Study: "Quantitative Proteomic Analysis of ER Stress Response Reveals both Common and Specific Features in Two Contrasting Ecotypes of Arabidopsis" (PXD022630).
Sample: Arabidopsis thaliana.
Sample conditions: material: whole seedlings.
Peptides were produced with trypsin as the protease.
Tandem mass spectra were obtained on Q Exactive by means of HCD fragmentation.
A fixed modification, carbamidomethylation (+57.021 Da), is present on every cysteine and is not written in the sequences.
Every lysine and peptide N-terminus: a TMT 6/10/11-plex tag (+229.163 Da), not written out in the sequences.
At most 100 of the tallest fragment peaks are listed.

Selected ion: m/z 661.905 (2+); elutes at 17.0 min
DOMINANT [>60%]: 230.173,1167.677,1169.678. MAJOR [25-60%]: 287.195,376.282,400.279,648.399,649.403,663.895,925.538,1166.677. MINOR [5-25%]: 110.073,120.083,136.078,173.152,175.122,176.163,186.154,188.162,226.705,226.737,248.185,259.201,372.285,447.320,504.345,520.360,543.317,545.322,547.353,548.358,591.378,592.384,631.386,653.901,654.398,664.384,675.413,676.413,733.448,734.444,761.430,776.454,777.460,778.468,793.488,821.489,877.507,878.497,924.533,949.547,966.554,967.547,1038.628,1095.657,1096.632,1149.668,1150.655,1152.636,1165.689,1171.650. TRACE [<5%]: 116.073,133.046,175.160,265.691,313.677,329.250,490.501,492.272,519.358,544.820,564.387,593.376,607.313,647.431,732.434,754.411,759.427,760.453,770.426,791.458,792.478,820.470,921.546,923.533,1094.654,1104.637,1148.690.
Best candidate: GIFQGSGAK (firm, 99%)
Chemical formula: C54[13C]8H101N13[15N]2O16; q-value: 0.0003
Ions assigned: immonium F = 120.083; tag ion = 230.173; a1 = 259.201; b1 = 287.195; a2 = 372.285; y1 = 376.282; b2 = 400.279; y2 = 447.320; y3 = 504.345; a3 = 519.358; b3 = 547.353; y4 = 591.378; y5 = 648.399; b4 = 675.413; b5 = 732.434; y6-NH3 = 759.427; y6 = 776.454; y7 = 923.533